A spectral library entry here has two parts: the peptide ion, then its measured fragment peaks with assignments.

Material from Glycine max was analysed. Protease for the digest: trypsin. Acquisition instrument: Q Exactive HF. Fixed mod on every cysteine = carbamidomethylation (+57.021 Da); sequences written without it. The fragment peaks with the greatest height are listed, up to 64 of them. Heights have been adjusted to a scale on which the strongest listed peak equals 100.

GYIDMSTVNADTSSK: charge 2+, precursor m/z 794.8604
110.071 3
129.102 12 y1-H2O
130.086 4 y1-NH3
136.068 3
136.076 48 Y immonium
141.102 3
147.112 6 y1
158.092 3 NA-CO internal
159.113 4
171.076 4
173.127 3 TV-CO internal
174.058 3
175.119 6
183.112 3 TV-H2O internal
186.088 4 NA internal
187.107 3
193.097 100 a2
201.124 6 TV internal
212.104 4
213.087 5
219.079 11 MS internal
221.092 71 b2
229.118 18 ID internal
234.145 14 y2
247.076 4 DM internal
249.159 4
259.107 13
272.171 37
283.140 16
289.087 4
289.156 5
304.095 5
321.177 20 y3
334.175 15 b3
372.193 7
392.185 5 YID internal
402.165 4 NADT internal
422.223 40 y4
439.166 5
449.204 20 b4
467.162 5
487.226 5
537.254 32 y5
558.301 15
608.284 21 y6
629.334 5
658.251 6
722.329 49 y7
730.385 5
817.415 21
821.402 34 y8
922.445 37 y9
930.497 13
1009.480 75 y10
1140.524 24 y11
1255.543 54 y12
1368.636 5 y13
Assignment confidence: almost certain

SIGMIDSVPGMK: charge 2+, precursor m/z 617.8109
86.097 59 L/I immonium
87.056 5
101.071 4
102.055 3
104.053 8 M immonium
110.072 6
113.071 5
120.081 36
128.107 5
129.102 28 y1-H2O
130.086 8 y1-NH3
136.076 12
143.118 3 IG-CO internal
147.113 15 y1
155.081 7 PG internal
159.092 2
161.074 5 GM-CO internal
171.113 3 IG internal
173.128 100 a2
175.119 3
177.102 2
184.108 4
185.165 13
189.069 5 GM internal
198.124 3
201.123 24 b2
203.121 2
209.092 9
211.144 3
213.087 2
213.160 6
217.136 3
226.118 7
229.117 3 ID internal
233.164 3
239.139 2
243.146 3
258.145 34 b3
260.196 5
278.153 4 y2
286.121 6 PGM internal
298.138 2
304.132 2
313.186 5
335.175 5 y3
371.175 2 b4-H2O
389.185 3 b4
390.212 2
397.210 2
414.214 2 y4-H2O
430.300 4
432.227 79 y4
434.227 3
470.332 2
471.337 2
504.211 2
531.300 3 y5
715.468 2
733.353 12 y7
844.505 2
846.438 9 y8
991.583 5
1023.519 2
1034.499 11 y10
Assignment confidence: almost certain

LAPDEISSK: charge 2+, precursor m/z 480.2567
70.066 69 P immonium
72.081 100
84.045 9 E-H2O immonium
84.081 18 K-NH3 immonium
86.097 98 L/I immonium
88.040 3 D immonium
101.071 6
102.056 10 E immonium
104.053 2
110.071 8
120.081 7
129.102 29 y1-H2O
130.086 14 y1-NH3
136.076 8
141.102 4
143.118 6
147.112 26 y1
157.133 43 a2
159.091 2
169.133 2
171.113 4
171.149 48
175.119 6
185.092 9 PD-CO internal
185.128 18 b2
197.129 2
199.144 20
201.123 22 IS internal
204.133 9
209.047 3
213.086 11 PD internal
216.134 2 y2-H2O
217.081 5 DE-CO internal
229.118 6
234.125 2
234.145 5 y2
244.091 2
245.076 2 DE internal
261.136 2
276.167 2
289.132 5
294.181 9
303.202 5
306.158 11
321.176 22 y3
328.979 4
330.995 2
334.154 3
342.128 18 PDE internal
357.174 2
374.237 2
388.194 16 y7²⁺
428.213 5
434.259 7 y4
455.212 5 PDEI internal
517.296 7
545.293 2 y5-H2O
563.301 8 y5
661.352 9
662.345 2
678.328 26 y6
679.322 7
760.418 15
775.383 19 y7
Assignment confidence: almost certain